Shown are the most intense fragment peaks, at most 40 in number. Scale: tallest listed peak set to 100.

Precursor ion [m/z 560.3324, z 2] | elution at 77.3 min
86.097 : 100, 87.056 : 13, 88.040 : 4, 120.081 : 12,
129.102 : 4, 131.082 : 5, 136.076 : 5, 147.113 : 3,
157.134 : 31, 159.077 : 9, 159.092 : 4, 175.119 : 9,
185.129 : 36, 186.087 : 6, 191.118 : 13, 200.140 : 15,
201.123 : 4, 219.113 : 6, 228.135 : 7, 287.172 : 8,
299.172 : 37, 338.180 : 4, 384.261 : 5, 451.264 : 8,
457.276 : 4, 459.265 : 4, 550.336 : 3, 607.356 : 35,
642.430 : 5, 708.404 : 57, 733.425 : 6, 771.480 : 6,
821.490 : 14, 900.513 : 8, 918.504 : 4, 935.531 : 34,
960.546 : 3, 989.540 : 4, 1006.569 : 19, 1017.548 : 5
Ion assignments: 175.12 [y1], 338.18 [y2], 451.26 [y3], 550.34 [y4], 607.36 [y5], 708.40 [y6], 821.49 [y7], 935.53 [y8], 1006.57 [y9], 185.13 [b2], 299.17 [b3], 918.50 [y8-NH3], 459.27 [y8-H2O^2], 989.54 [y9-NH3], 157.13 [a2], 131.08 [int(TG-CO)], 159.08 [int(TG)], 186.09 [int(AN)], 200.14 [int(NL-CO)], 228.14 [int(NL)], 86.10 [L/I immonium], 87.06 [N immonium], 136.08 [Y immonium]
Best hit: IANLTGVLYR, very strong
Modifications: none
Chemical formula: C51H86N14O14
Calculated mass: 1118.6448 Da
Error: +4.9 ppm
Intensity explained: 82%
Neutral mass: 1118.650 Da
Residues whose order the peaks leave open: none

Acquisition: Species in the dataset: Caenorhabditis briggsae and Pristionchus pacificus. The sample: material: whole animals (gravid adults); genotype: wild type; treatment: IgG control (rabbit IgG); time: adult; extract: immunoprecipitation. Cleavage enzyme: trypsin. Recorded with HCD fragmentation (instrument: Q Exactive Plus).